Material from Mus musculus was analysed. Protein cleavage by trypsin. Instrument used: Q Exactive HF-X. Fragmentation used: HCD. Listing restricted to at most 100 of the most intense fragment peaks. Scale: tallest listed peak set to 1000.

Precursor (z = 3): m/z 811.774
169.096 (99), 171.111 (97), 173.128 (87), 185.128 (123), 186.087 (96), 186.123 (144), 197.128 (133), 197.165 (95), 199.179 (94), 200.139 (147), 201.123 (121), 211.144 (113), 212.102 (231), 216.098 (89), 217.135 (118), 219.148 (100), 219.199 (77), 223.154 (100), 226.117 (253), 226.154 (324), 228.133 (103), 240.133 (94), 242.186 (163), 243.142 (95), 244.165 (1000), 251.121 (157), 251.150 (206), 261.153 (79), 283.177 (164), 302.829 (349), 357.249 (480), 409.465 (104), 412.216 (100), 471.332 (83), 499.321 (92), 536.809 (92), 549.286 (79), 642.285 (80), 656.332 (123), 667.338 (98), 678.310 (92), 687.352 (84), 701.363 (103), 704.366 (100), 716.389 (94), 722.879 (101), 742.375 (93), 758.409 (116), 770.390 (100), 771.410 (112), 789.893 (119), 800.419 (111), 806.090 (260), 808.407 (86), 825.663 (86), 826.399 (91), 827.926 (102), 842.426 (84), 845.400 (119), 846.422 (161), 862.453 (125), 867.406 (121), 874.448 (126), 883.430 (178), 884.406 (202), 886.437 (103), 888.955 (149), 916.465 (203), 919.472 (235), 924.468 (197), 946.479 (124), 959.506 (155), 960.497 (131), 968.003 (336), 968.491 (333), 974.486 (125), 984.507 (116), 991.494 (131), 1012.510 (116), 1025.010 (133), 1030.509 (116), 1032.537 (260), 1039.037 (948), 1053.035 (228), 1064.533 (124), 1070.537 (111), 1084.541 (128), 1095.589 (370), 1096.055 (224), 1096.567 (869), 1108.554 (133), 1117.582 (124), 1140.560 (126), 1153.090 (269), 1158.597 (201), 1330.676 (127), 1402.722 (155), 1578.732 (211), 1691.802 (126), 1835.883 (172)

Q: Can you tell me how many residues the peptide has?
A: The peptide is 22 residues long.

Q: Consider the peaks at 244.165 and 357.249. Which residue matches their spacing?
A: They sit 113.084 apart, and that matches leucine or isoleucine (L/I) (residue mass 113.084).

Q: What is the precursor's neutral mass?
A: That works out to 2432.300 Da: (m/z − 1.00728) × 3.

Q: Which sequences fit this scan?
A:
* KLSGLSAFDIAEELVRTMDLPK (almost certain, 99%)

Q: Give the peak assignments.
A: 226.154 = y2-H2O | 228.133 = y4-NH3²⁺ | 242.186 = b2 | 244.165 = y2 | 357.249 = y3 | 499.321 = b5 | 536.809 = y9²⁺ | 701.363 = y12²⁺ | 704.366 = y6 | 806.090 = precursor-NH3³⁺ | 888.955 = y15²⁺ | 919.472 = b9 | 924.468 = y16²⁺ | 968.003 = y17²⁺ | 1030.509 = b19-NH3²⁺ | 1039.037 = b19²⁺ | 1053.035 = y19²⁺ | 1095.589 = b20²⁺ | 1096.567 = y20²⁺ | 1153.090 = y21²⁺

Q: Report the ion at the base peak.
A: The ion y2 gives the peak at m/z 244.165; it corresponds to the last 2 residues (PK), charge 1+.

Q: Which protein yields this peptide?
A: Methyl-CpG-binding domain protein 3 (Mbd3, Q9Z2D8), residues 142 to 163.